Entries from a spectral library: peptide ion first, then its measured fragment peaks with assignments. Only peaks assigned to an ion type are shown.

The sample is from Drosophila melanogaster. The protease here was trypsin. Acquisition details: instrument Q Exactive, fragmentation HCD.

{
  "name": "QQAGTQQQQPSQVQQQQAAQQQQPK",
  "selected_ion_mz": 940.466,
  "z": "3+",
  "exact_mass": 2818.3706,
  "mz_values": [101.072, 129.066, 129.102, 147.112, 239.114, 240.098, 244.166, 257.125, 295.140, 311.135, 313.151, 354.213, 355.199, 367.172, 368.157, 385.182, 412.219, 469.205, 486.233, 500.284, 513.242, 540.280, 596.277, 614.289, 628.342, 668.336, 724.337, 725.325, 742.343, 756.397, 810.401, 827.437, 853.373, 870.407, 898.473, 902.951, 911.458, 911.964, 980.453, 981.438, 998.465, 1026.540, 1137.561, 1154.581, 1282.652],
  "intensity_values": [56, 20, 20, 18, 41, 62, 100, 73, 23, 22, 47, 24, 29, 34, 69, 43, 23, 28, 22, 20, 18, 26, 19, 22, 32, 20, 22, 21, 28, 26, 11, 65, 10, 19, 71, 11, 11, 19, 25, 31, 36, 48, 22, 32, 20],
  "annotation": ["a1", "int AG", "y1-H2O", "y1", "b2-H2O", "b2-NH3", "y2", "b2", "int QPS-H2O", "b3-NH3", "int QPS", "y3-H2O", "y3-NH3", "b4-H2O", "b4-NH3", "b4", "int PSQV", "b5-NH3", "b5", "y4", "int QQQQ", "int PSQVQ", "b6-H2O", "b6", "y5", "int PSQVQQ", "b7-H2O", "b7-NH3", "b7", "y6", "y7-NH3", "y7", "b8-NH3", "b8", "y8", "y16-NH3^2", "y16^2", "y16^2 iso1", "b9-H2O", "b9-NH3", "b9", "y9", "y10-NH3", "y10", "y11"]
}
ID confidence: secure, 99%

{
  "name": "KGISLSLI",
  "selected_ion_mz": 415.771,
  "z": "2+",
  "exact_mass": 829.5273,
  "mz_values": [132.102, 240.134, 245.187, 258.145, 281.197, 284.677, 299.208, 368.230, 386.240, 471.329, 481.313, 499.325, 558.363, 568.346, 586.357, 671.445, 681.429, 699.442],
  "intensity_values": [100, 4, 13, 7, 5, 5, 10, 14, 20, 8, 11, 20, 8, 37, 40, 13, 11, 20],
  "annotation": ["y1", "int GIS-H2O", "y2", "int GIS", "b3-H2O", "b6-H2O^2", "b3", "b4-H2O", "b4", "a5", "b5-H2O", "b5", "a6", "b6-H2O", "b6", "a7", "b7-H2O", "b7"]
}
ID confidence: secure, 99%

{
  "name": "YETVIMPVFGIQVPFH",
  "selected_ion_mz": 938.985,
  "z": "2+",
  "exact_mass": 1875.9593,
  "mz_values": [101.071, 110.072, 120.081, 136.075, 156.077, 169.134, 173.128, 183.112, 197.128, 201.123, 213.159, 242.150, 245.131, 265.119, 293.112, 299.172, 303.144, 312.155, 314.207, 330.166, 344.195, 376.149, 394.160, 398.238, 400.197, 401.214, 443.249, 446.240, 465.232, 475.218, 493.227, 499.265, 514.302, 588.302, 610.298, 642.359, 797.423, 944.492, 1140.624, 1271.662, 1384.735],
  "intensity_values": [12, 27, 31, 60, 60, 30, 26, 5, 22, 40, 5, 10, 10, 30, 74, 23, 12, 15, 21, 11, 10, 87, 58, 10, 100, 26, 9, 12, 12, 60, 23, 25, 22, 16, 10, 52, 13, 16, 49, 20, 10],
  "annotation": ["imm Q", "imm H", "imm F", "imm Y", "y1", "int PV-CO", "int TV-CO", "int TV-H2O", "int PV", "int TV", "int VI", "int IQ", "int IM", "a2", "b2", "int GIQ", "y2", "int ETV-H2O", "int TVI", "int ETV", "int PVF", "b3-H2O", "b3", "int GIQV", "y3", "int PVFG", "int ETVI", "int FGIQ", "a4", "b4-H2O", "b4", "y4", "int PVFGI", "b5-H2O", "y5-NH3", "int PVFGIQ", "y7", "y8", "y10", "y11", "y12"]
}
ID confidence: secure, 99%